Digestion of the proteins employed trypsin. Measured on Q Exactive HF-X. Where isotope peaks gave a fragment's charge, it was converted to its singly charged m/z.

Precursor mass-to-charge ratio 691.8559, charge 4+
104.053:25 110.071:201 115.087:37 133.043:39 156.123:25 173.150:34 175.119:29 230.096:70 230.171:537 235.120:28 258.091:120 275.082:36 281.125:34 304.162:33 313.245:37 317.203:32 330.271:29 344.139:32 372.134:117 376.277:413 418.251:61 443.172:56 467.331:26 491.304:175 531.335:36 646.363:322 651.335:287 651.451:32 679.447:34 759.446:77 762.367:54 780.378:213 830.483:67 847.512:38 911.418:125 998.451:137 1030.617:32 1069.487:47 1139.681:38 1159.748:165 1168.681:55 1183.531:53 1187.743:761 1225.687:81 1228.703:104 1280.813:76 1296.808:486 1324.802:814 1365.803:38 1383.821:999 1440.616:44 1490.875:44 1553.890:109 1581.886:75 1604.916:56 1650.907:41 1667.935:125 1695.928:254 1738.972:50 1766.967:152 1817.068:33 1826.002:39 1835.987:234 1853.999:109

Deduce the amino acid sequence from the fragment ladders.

Charge 4+ and m/z 691.8559 put the neutral mass of the precursor at 2763.394 Da.

Reading from the C-terminal end, the y series starts at water plus a proton (19.018):
y1 376.277: +357.259 = K(+229.16)
y2 491.304: +115.027 = D
y3 651.335: +160.031 = C(+57.02)
y4 780.378: +129.043 = E
y5 911.418: +131.040 = M
y6 998.451: +87.033 = S
y7 1069.487: +71.036 = A
y8 1183.531: +114.044 = N
y10 1440.616: +257.085 = perhaps C(+57.02) + P, or E + Q (order unknown)
From the end of the y ladder to the whole peptide (MH+): 1323.79 = a stretch of undetermined residues

b series read N-terminus first; origin at a proton (1.007):
b1 317.203: +316.196 = S with the terminal +229.16
b2 418.251: +101.048 = T
b3 531.335: +113.084 = L/I
b4 646.363: +115.028 = D
b5 759.446: +113.083 = L/I
b6 830.483: +71.037 = A
b7 1187.743: +357.260 = K(+229.16)
b8 1324.802: +137.059 = H
b10 1581.886: +257.084 = perhaps C(+57.02) + P, or E + Q (order unknown)
b11 1695.928: +114.042 = N
b12 1766.967: +71.039 = A
b13 1853.999: +87.032 = S

These steps get as far as (tmt)-STLDLAK(tmt)H[gap 257.084]NASMEC(cam)DK(tmt), leaving the gaps open. Each L may be isoleucine.

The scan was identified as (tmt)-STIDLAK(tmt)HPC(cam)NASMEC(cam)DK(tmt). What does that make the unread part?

- PC(cam): calculated 257.083, observed 257.084
Its calculated mass is 2763.396 Da, and the precursor gives 2763.394.

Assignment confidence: secure, 99%
Fragment ions:
ion	m/z
M immonium	104.053
H immonium	110.071
C(cam) immonium	133.043
internal PC(cam)-CO	230.096
cleaved tag	230.171
internal HP	235.120
internal PC(cam)	258.091
internal C(cam)N	275.082
b1	317.203
internal PC(cam)N	372.134
y1	376.277
b2	418.251
internal PC(cam)NA	443.172
y2	491.304
b3	531.335
b4	646.363
y3	651.335
internal LAK(tmt)H	679.447
b5	759.446
y4-H2O	762.367
y4	780.378
b6	830.483
y5	911.418
y6	998.451
y7	1069.487
a7	1159.748
y8	1183.531
b7	1187.743
a8	1296.808
b8	1324.802
y10	1440.616
a10	1553.890
b10	1581.886
a11	1667.935
b11	1695.928
a12	1738.972
b12	1766.967
a13	1826.002
b13-H2O	1835.987
b13	1853.999